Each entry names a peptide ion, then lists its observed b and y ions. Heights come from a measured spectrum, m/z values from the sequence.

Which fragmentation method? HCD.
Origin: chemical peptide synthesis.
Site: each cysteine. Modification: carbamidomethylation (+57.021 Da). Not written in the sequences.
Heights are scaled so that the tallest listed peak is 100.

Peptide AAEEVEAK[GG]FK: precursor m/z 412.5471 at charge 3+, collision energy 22
#1 143.081	56 (b2)
#2 147.113	15 (y1)
#3 268.663	4 (y3(2+))
#4 272.124	14 (b3)
#5 294.181	54 (y2)
#6 304.182	13 (y4(2+))
#7 368.703	4 (y5(2+))
#8 401.167	37 (b4)
#9 418.237	20 (y6(2+))
#10 482.759	8 (y7(2+))
#11 500.235	25 (b5)
#12 536.319	61 (y3)
#13 547.280	25 (y8(2+))
#14 582.798	24 (y9(2+))
#15 607.356	100 (y4)
#16 629.278	13 (b6)
#17 700.315	4 (b7)
#18 736.399	71 (y5)
#19 835.467	30 (y6)
#20 964.510	12 (y7)

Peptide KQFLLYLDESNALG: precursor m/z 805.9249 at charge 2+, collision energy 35
#1 189.123	59 (y2)
#2 257.161	20 (b2)
#3 260.160	4 (y3)
#4 404.229	25 (b3)
#5 461.235	3 (y5)
#6 511.289	6 (b8(2+))
#7 517.313	57 (b4)
#8 575.811	5 (b9(2+))
#9 619.327	5 (b10(2+))
#10 630.397	100 (b5)
#11 676.348	6 (b11(2+))
#12 711.867	36 (b12(2+))
#13 793.461	78 (b6)
#14 906.545	61 (b7)
#15 1021.572	54 (b8)
#16 1150.614	24 (b9)
#17 1237.646	15 (b10)
#18 1351.689	6 (b11)
#19 1422.726	12 (b12)

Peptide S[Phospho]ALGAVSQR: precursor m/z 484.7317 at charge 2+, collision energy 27
#1 175.119	2 (y1)
#2 239.043	5 (b2)
#3 303.178	2 (y2)
#4 352.127	16 (b3)
#5 365.714	6 (y7(2+))
#6 390.210	15 (y3)
#7 409.148	2 (b4)
#8 489.278	18 (y4)
#9 560.315	13 (y5)
#10 617.337	100 (y6)
#11 730.421	10 (y7)
#12 801.458	1 (y8)

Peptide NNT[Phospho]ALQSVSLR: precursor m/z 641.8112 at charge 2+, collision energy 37
#1 175.119	24 (y1)
#2 229.093	21 (b2)
#3 288.203	5 (y2)
#4 375.235	26 (y3)
#5 410.107	10 (b3)
#6 474.303	14 (y4)
#7 481.144	3 (b4)
#8 561.336	71 (y5)
#9 689.394	100 (y6)
#10 802.478	81 (y7)
#11 873.515	62 (y8)

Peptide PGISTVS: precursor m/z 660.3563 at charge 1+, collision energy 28
#1 155.081	11 (b2)
#2 205.118	4 (y2)
#3 268.166	38 (b3)
#4 355.198	38 (b4)
#5 393.198	9 (y4)
#6 456.245	43 (b5)
#7 506.282	4 (y5)
#8 555.314	100 (b6)
#9 563.304	1 (y6)

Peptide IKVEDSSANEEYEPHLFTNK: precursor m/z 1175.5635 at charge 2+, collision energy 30
#1 242.186	21 (b2)
#2 261.156	14 (y2)
#3 341.255	14 (b3)
#4 362.203	23 (y3)
#5 470.297	9 (b4)
#6 509.272	58 (y4)
#7 585.324	28 (b5)
#8 622.356	26 (y5)
#9 672.356	7 (b6)
#10 759.388	12 (b7)
#11 830.425	12 (b8)
#12 856.468	100 (y7)
#13 921.431	9 (b16(2+))
#14 944.468	14 (b9)
#15 985.510	19 (y8)
#16 994.965	9 (b17(2+))
#17 1045.489	7 (b18(2+))
#18 1054.974	30 (y18(2+))
#19 1073.511	7 (b10)
#20 1102.511	9 (b19(2+))
#21 1119.021	16 (y19(2+))
#22 1148.573	26 (y9)
#23 1202.554	9 (b11)
#24 1277.616	9 (y10)
#25 1365.617	12 (b12)
#26 1406.659	7 (y11)
#27 1494.659	40 (b13)
#28 1520.702	14 (y12)
#29 1591.739	14 (y13)
#30 1678.771	9 (y14)
#31 1765.803	16 (y15)
#32 1880.830	9 (y16)

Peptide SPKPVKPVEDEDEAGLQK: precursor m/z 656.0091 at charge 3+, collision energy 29
#1 147.113	13 (y1)
#2 157.097	21 (b3(2+))
#3 185.092	20 (b2)
#4 275.171	9 (y2)
#5 313.187	17 (b3)
#6 367.732	2 (b7(2+))
#7 417.266	10 (b8(2+))
#8 445.277	10 (y4)
#9 481.787	12 (b9(2+))
#10 509.308	9 (b5)
#11 516.314	10 (y5)
#12 539.301	9 (b10(2+))
#13 603.822	3 (b11(2+))
#14 637.403	9 (b6)
#15 645.357	11 (y6)
#16 661.335	10 (b12(2+))
#17 665.312	21 (y12(2+))
#18 725.857	13 (b13(2+))
#19 729.360	17 (y13(2+))
#20 760.384	16 (y7)
#21 761.375	7 (b14(2+))
#22 789.886	28 (b15(2+))
#23 827.420	100 (y15(2+))
#24 846.428	11 (b16(2+))
#25 889.426	12 (y8)
#26 891.468	23 (y16(2+))
#27 910.457	4 (b17(2+))
#28 1004.453	19 (y9)
#29 1133.496	21 (y10)
#30 1232.564	2 (y11)
#31 1329.617	25 (y12)

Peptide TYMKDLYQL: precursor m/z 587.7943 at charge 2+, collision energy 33
#1 132.102	57 (y1)
#2 260.160	22 (y2)
#3 265.118	100 (b2)
#4 376.686	3 (b6(2+))
#5 396.159	11 (b3)
#6 423.224	10 (y3)
#7 458.218	2 (b7(2+))
#8 522.247	2 (b8(2+))
#9 524.254	7 (b4)
#10 639.281	49 (b5)
#11 752.365	89 (b6)
#12 910.470	56 (y7)
#13 915.428	56 (b7)
#14 1043.487	11 (b8)
#15 1073.534	3 (y8)

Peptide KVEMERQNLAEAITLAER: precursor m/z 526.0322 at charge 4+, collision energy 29
#1 175.119	12 (y1)
#2 228.171	1 (b2)
#3 244.645	5 (y4(2+))
#4 295.169	10 (y5(2+))
#5 304.162	7 (y2)
#6 351.711	2 (y6(2+))
#7 375.199	59 (y3)
#8 400.545	1 (b10(3+))
#9 443.559	2 (b11(3+))
#10 488.283	44 (y4)
#11 508.253	15 (b8(2+))
#12 538.625	14 (y14(3+))
#13 564.795	12 (b9(2+))
#14 589.330	86 (y5)
#15 600.314	24 (b10(2+))
#16 658.342	2 (y17(3+))
#17 664.835	58 (b11(2+))
#18 700.354	100 (b12(2+))
#19 702.414	7 (y6)
#20 742.913	5 (y13(2+))
#21 756.896	18 (b13(2+))
#22 773.452	4 (y7)
#23 807.419	6 (b14(2+))
#24 902.494	2 (y8)

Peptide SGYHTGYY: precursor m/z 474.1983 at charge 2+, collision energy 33
#1 145.061	6 (b2)
#2 182.081	100 (y1)
#3 302.130	3 (b6(2+))
#4 345.145	6 (y2)
#5 402.172	4 (y6(2+))
#6 445.183	16 (b4)
#7 546.231	13 (b5)
#8 603.252	33 (b6)
#9 640.273	4 (y5)
#10 766.315	23 (b7)
#11 803.336	3 (y6)
#12 860.357	2 (y7)

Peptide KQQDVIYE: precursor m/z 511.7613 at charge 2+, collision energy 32
#1 148.060	66 (y1)
#2 257.161	9 (b2)
#3 311.124	100 (y2)
#4 385.219	6 (b3)
#5 500.246	26 (b4)
#6 599.315	66 (b5)
#7 712.399	91 (b6)
#8 875.462	9 (b7)

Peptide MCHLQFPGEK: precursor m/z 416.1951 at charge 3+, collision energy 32
#1 147.113	63 (y1)
#2 215.618	20 (y4(2+))
#3 276.155	16 (y2)
#4 333.177	30 (y3)
#5 335.644	8 (b5(2+))
#6 429.137	33 (b3)
#7 430.230	100 (y4)
#8 478.253	12 (y8(2+))
#9 542.221	18 (b4)
#10 558.269	13 (y9(2+))
#11 577.298	20 (y5)
#12 670.280	19 (b5)
#13 705.357	5 (y6)
#14 817.348	6 (b6)
#15 818.441	13 (y7)

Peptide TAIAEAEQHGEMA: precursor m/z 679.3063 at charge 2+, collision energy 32
#1 173.092	51 (b2)
#2 286.176	55 (b3)
#3 357.213	15 (b4)
#4 401.163	3 (y7(2+))
#5 501.203	3 (y9(2+))
#6 557.293	7 (b6)
#7 634.782	5 (b12(2+))
#8 801.320	70 (y7)
#9 1001.399	100 (y9)
#10 1072.436	58 (y10)

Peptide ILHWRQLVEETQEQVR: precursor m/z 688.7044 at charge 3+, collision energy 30
#1 175.119	10 (y1)
#2 201.627	1 (y3(2+))
#3 227.175	10 (b2)
#4 274.187	2 (y2)
#5 330.177	2 (y5(2+))
#6 364.234	28 (b3)
#7 380.701	2 (y6(2+))
#8 402.246	9 (y3)
#9 417.740	16 (b6(2+))
#10 474.282	45 (b7(2+))
#11 523.817	20 (b8(2+))
#12 531.289	16 (y4)
#13 559.278	2 (y9(2+))
#14 588.338	20 (b9(2+))
#15 652.859	18 (b10(2+))
#16 659.347	18 (y5)
#17 679.849	13 (y11(2+))
#18 703.383	6 (b11(2+))
#19 757.900	22 (y12(2+))
#20 760.395	35 (y6)
#21 834.473	2 (b6)
#22 850.939	100 (y13(2+))
#23 889.437	26 (y7)
#24 895.963	5 (b14(2+))
#25 919.469	95 (y14(2+))
#26 947.557	9 (b7)
#27 976.011	13 (y15(2+))
#28 1018.480	46 (y8)
#29 1046.626	9 (b8)
#30 1117.548	17 (y9)
#31 1230.632	2 (y10)